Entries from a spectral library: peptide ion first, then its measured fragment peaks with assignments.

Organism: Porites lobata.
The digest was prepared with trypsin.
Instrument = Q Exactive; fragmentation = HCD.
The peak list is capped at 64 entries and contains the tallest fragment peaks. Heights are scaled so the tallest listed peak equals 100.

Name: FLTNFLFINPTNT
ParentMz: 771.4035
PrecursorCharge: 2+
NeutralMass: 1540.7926
│ m/z │ Relative intensity │ ion │
│ 432.209 │ 100 │ y4 │
│ 216.098 │ 88 │ y2-H2O │
│ 120.081 │ 64 │ Imm-F │
│ 233.165 │ 63 │ a2 │
│ 261.160 │ 55 │ b2 │
│ 295.140 │ 53 │ internal NPT-H2O │
│ 217.082 │ 49 │ y2-NH3 │
│ 234.108 │ 47 │ y2 │
│ 313.151 │ 42 │ internal NPT │
│ 546.252 │ 41 │ y5 │
│ 375.203 │ 40 │ internal NFL │
│ 414.198 │ 39 │ y4-H2O │
│ 212.103 │ 27 │ internal NP │
│ 363.166 │ 25 │ internal TNF │
│ 623.318 │ 24 │ b5 │
│ 199.108 │ 22 │ internal PT │
│ 415.180 │ 22 │ y4-NH3 │
│ 528.242 │ 21 │ y5-H2O │
│ 171.113 │ 21 │ internal PT-CO │
│ 476.250 │ 20 │ b4 │
│ 719.377 │ 18 │ b6-NH3 │
│ 181.097 │ 18 │ internal PT-H2O │
│ 606.291 │ 17 │ b5-NH3 │
│ 529.224 │ 17 │ y5-NH3 │
│ 431.229 │ 16 │  │
│ 522.271 │ 16 │ internal NFLF │
│ 736.402 │ 16 │ b6 │
│ 409.183 │ 15 │  │
│ 408.227 │ 15 │ internal FLF │
│ 459.223 │ 15 │ b4-NH3 │
│ 317.145 │ 15 │ y3-H2O │
│ 866.447 │ 14 │ b7-NH3 │
│ 427.194 │ 14 │ internal NPTN │
│ 262.118 │ 14 │ internal NF │
│ 883.469 │ 13 │ b7 │
│ 578.297 │ 13 │  │
│ 691.382 │ 12 │  │
│ 588.281 │ 12 │  │
│ 335.155 │ 12 │ y3 │
│ 130.050 │ 11 │  │
│ 199.071 │ 11 │  │
│ 718.391 │ 11 │ b6-H2O │
│ 362.207 │ 11 │ b3 │
│ 314.134 │ 11 │  │
│ 605.308 │ 10 │ b5-H2O │
│ 1074.597 │ 10 │  │
│ 458.240 │ 10 │ b4-H2O │
│ 215.139 │ 10 │ internal LT │
│ 505.244 │ 10 │  │
│ 228.134 │ 10 │ internal IN │
│ 296.124 │ 10 │  │
│ 136.076 │ 9 │  │
│ 701.364 │ 9 │  │
│ 788.394 │ 9 │ y7-H2O │
│ 318.129 │ 9 │ y3-NH3 │
│ 363.204 │ 8 │  │
│ 120.066 │ 7 │ y1 │
│ 185.165 │ 7 │  │
│ 344.197 │ 7 │ b3-H2O │
│ 488.285 │ 7 │ internal LFIN │
│ 374.242 │ 7 │ internal LFI │
│ 441.214 │ 7 │  │
│ 595.324 │ 7 │ a5 │
│ 227.103 │ 7 │  │
Confidence: 0.99

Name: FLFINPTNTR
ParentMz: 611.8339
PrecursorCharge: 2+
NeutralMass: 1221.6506
│ m/z │ Relative intensity │ ion │
│ 233.165 │ 100 │ a2 │
│ 120.081 │ 87 │ Imm-F │
│ 261.159 │ 85 │ b2 │
│ 588.309 │ 59 │ y5 │
│ 702.352 │ 59 │ y6 │
│ 86.097 │ 49 │ Imm-L/I │
│ 962.505 │ 34 │ y8 │
│ 815.435 │ 33 │ y7 │
│ 408.228 │ 23 │ b3 │
│ 244.165 │ 15 │  │
│ 201.123 │ 12 │  │
│ 136.076 │ 10 │  │
│ 375.202 │ 9 │ internal FIN │
│ 363.206 │ 8 │  │
│ 159.091 │ 7 │  │
│ 210.025 │ 7 │  │
│ 175.119 │ 6 │ y1 │
│ 237.134 │ 6 │  │
│ 766.384 │ 6 │  │
│ 97.394 │ 5 │  │
│ 147.113 │ 5 │  │
│ 129.102 │ 5 │  │
│ 244.093 │ 5 │  │
│ 101.071 │ 4 │  │
│ 183.149 │ 4 │  │
│ 228.134 │ 4 │ internal IN │
│ 313.154 │ 4 │  │
│ 351.679 │ 4 │ y6 2+ │
│ 402.213 │ 4 │  │
│ 104.053 │ 4 │  │
│ 185.165 │ 4 │  │
│ 150.058 │ 4 │  │
│ 602.812 │ 4 │  │
│ 685.326 │ 4 │ y6-NH3 │
│ 226.155 │ 3 │  │
│ 251.106 │ 3 │  │
│ 157.133 │ 3 │  │
│ 313.121 │ 3 │  │
│ 813.385 │ 3 │  │
│ 481.211 │ 3 │  │
│ 491.256 │ 3 │ y4 │
│ 376.161 │ 3 │  │
│ 340.150 │ 3 │  │
│ 116.071 │ 3 │  │
│ 169.097 │ 3 │  │
│ 216.098 │ 3 │ internal TN │
│ 226.082 │ 3 │  │
│ 945.472 │ 3 │ y8-NH3 │
│ 209.140 │ 3 │  │
│ 826.403 │ 3 │  │
│ 334.653 │ 3 │  │
│ 960.451 │ 3 │  │
│ 602.310 │ 3 │  │
│ 865.455 │ 3 │  │
│ 143.118 │ 3 │  │
│ 571.284 │ 3 │ y5-NH3 │
│ 229.118 │ 3 │  │
│ 141.102 │ 2 │  │
│ 147.076 │ 2 │  │
│ 357.176 │ 2 │  │
│ 178.053 │ 2 │  │
│ 213.160 │ 2 │  │
│ 493.315 │ 2 │  │
│ 198.087 │ 2 │ internal TN-H2O │
Confidence: 0.99

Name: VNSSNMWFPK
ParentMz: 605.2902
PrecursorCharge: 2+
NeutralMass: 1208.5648
│ m/z │ Relative intensity │ ion │
│ 120.081 │ 100 │ Imm-F │
│ 86.097 │ 75 │  │
│ 157.134 │ 53 │  │
│ 244.165 │ 49 │ y2 │
│ 185.128 │ 40 │  │
│ 876.430 │ 35 │  │
│ 214.119 │ 28 │ b2 │
│ 147.113 │ 23 │ y1 │
│ 391.233 │ 22 │ y3 │
│ 996.460 │ 21 │ y8 │
│ 1023.498 │ 17 │  │
│ 197.092 │ 17 │ b2-NH3 │
│ 205.097 │ 15 │  │
│ 169.097 │ 13 │  │
│ 690.366 │ 11 │  │
│ 129.102 │ 11 │ y1-H2O │
│ 909.427 │ 10 │ y7 │
│ 819.409 │ 9 │  │
│ 575.339 │ 9 │  │
│ 191.118 │ 9 │  │
│ 577.313 │ 8 │ y4 │
│ 130.086 │ 7 │ y1-NH3 │
│ 84.081 │ 7 │ Imm-K-NH3 │
│ 260.196 │ 7 │  │
│ 87.056 │ 7 │ Imm-N │
│ 226.155 │ 6 │ y2-H2O │
│ 202.082 │ 6 │ internal NS │
│ 186.124 │ 6 │ a2 │
│ 373.281 │ 6 │  │
│ 199.180 │ 6 │  │
│ 178.053 │ 5 │  │
│ 708.352 │ 5 │ y5 │
│ 177.102 │ 5 │  │
│ 97.394 │ 5 │  │
│ 287.175 │ 5 │  │
│ 822.395 │ 5 │ y6 │
│ 127.087 │ 5 │  │
│ 1110.499 │ 5 │ y9 │
│ 617.241 │ 4 │  │
│ 1094.530 │ 4 │  │
│ 764.308 │ 4 │  │
│ 432.171 │ 4 │ internal NMW │
│ 513.254 │ 4 │  │
│ 174.087 │ 4 │ internal NS-CO │
│ 301.150 │ 3 │ b3 │
│ 488.308 │ 3 │  │
│ 159.092 │ 3 │ Imm-W │
│ 334.139 │ 3 │  │
│ 431.176 │ 3 │  │
│ 486.147 │ 2 │  │
│ 651.225 │ 2 │  │
│ 136.076 │ 2 │  │
│ 283.140 │ 2 │ b3-H2O │
│ 753.302 │ 2 │  │
│ 1093.473 │ 2 │ y9-NH3 │
│ 325.150 │ 2 │  │
│ 850.317 │ 2 │  │
│ 546.747 │ 2 │ y9-H2O 2+ │
│ 88.040 │ 2 │  │
│ 318.093 │ 1 │  │
│ 187.071 │ 1 │  │
│ 633.214 │ 1 │  │
│ 420.153 │ 1 │ internal SSNM │
│ 512.254 │ 1 │  │
Confidence: 0.99

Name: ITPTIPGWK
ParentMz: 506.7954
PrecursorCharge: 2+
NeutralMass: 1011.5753
│ m/z │ Relative intensity │ ion │
│ 86.097 │ 100 │ Imm-L/I │
│ 399.729 │ 89 │ y7 2+ │
│ 487.266 │ 70 │ y4 │
│ 187.144 │ 56 │ a2 │
│ 120.081 │ 44 │  │
│ 217.082 │ 38 │  │
│ 189.087 │ 38 │  │
│ 215.139 │ 29 │ b2 │
│ 798.451 │ 27 │ y7 │
│ 200.103 │ 27 │  │
│ 142.123 │ 27 │  │
│ 89.071 │ 26 │  │
│ 210.025 │ 25 │  │
│ 129.102 │ 20 │ y1-H2O │
│ 294.181 │ 20 │ b3-H2O │
│ 183.076 │ 20 │  │
│ 199.108 │ 20 │ internal TP │
│ 147.113 │ 18 │ y1 │
│ 201.123 │ 17 │  │
│ 600.350 │ 16 │ y5 │
│ 503.282 │ 16 │  │
│ 171.113 │ 16 │ internal TP-CO │
│ 181.097 │ 14 │ internal TP-H2O │
│ 650.350 │ 13 │  │
│ 797.418 │ 12 │  │
│ 701.398 │ 12 │ y6 │
│ 218.150 │ 11 │  │
│ 267.149 │ 11 │  │
│ 812.418 │ 10 │  │
│ 159.091 │ 10 │ Imm-W │
│ 136.076 │ 10 │  │
│ 154.050 │ 10 │  │
│ 130.086 │ 9 │ y1-NH3 │
│ 341.160 │ 9 │ internal PGW │
│ 295.165 │ 9 │  │
│ 171.076 │ 8 │  │
│ 333.176 │ 8 │  │
│ 157.133 │ 7 │  │
│ 178.053 │ 7 │  │
│ 72.081 │ 6 │  │
│ 84.081 │ 5 │ Imm-K-NH3 │
│ 552.266 │ 5 │  │
│ 166.050 │ 5 │  │
│ 126.055 │ 5 │  │
│ 233.164 │ 5 │  │
│ 488.212 │ 5 │  │
│ 169.134 │ 5 │  │
│ 665.350 │ 4 │  │
│ 102.055 │ 4 │  │
│ 364.150 │ 4 │  │
│ 185.165 │ 4 │  │
│ 312.191 │ 4 │ b3 │
│ 711.380 │ 4 │  │
│ 301.154 │ 4 │  │
│ 213.159 │ 4 │  │
│ 104.053 │ 4 │  │
│ 390.212 │ 4 │ y3 │
│ 405.212 │ 4 │  │
│ 295.144 │ 4 │  │
│ 155.081 │ 4 │ internal PG │
│ 243.134 │ 4 │  │
│ 84.045 │ 4 │  │
│ 152.107 │ 3 │  │
│ 423.223 │ 3 │  │
Confidence: 0.99